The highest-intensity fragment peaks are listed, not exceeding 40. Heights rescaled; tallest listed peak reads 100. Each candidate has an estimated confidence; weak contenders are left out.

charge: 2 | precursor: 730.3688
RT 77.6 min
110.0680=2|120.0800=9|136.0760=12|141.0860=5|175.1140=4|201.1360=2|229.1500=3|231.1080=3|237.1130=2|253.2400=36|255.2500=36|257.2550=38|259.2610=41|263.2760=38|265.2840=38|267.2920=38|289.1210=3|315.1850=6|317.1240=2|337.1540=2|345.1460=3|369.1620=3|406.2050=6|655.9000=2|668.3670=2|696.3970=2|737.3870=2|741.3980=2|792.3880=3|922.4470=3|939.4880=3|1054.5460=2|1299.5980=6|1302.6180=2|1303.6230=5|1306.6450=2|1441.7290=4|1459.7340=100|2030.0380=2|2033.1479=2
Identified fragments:
ion	m/z
imm(F)	120.0800
y4	406.2050
b3	668.3670
y8	792.3880
b7	1054.5460
precursor	1459.7340
Match: [TMTpro]-SFELTGDGSSR
Reliability: 0.60
Observed mass: 1458.723 Da

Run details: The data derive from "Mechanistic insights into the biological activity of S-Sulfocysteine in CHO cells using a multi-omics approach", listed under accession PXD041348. In terms of species, the sample is from Cricetulus griseus. Experimental condition: run type: fraction series; strain: CHO-K1 GS; material: cells; extract: tryptic peptides, high pH reversed-phase fraction; fraction: fraction 2. enzyme=trypsin. Acquisition was done on timsTOF Pro.